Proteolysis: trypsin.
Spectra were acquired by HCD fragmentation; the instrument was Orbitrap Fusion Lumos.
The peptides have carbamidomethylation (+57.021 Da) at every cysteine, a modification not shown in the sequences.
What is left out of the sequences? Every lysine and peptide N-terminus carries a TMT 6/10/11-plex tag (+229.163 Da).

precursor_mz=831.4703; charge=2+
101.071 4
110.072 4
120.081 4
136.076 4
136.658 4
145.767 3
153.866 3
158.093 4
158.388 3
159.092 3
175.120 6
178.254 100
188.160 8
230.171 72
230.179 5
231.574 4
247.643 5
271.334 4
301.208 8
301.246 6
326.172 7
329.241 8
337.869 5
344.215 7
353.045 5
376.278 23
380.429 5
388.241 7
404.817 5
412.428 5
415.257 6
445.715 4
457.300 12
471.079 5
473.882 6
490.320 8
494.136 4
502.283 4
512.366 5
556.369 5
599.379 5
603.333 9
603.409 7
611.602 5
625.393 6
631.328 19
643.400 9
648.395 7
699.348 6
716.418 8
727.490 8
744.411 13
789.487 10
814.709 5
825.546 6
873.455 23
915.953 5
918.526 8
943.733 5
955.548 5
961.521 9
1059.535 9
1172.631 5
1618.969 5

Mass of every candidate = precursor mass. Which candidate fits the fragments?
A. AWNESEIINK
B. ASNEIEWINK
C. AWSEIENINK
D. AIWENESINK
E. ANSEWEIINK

Candidate B. The b and y ions that match come to 6 for A, 13 for B, 6 for C, 6 for D and 9 for E.

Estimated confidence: confident, 99%
Peak annotations:
  376.278 y1 +K
  490.320 y2 +N
  603.409 y3 +I
  789.487 y4 +W
  918.526 y5 +E
  301.208 b1 +A
  388.241 b2 +S
  502.283 b3 +N
  631.328 b4 +E
  744.411 b5 +I
  873.455 b6 +E
  1059.535 b7 +W
  1172.631 b8 +I
  603.333 a4
  716.418 a5
  159.092 imm. W
  230.171 tag ion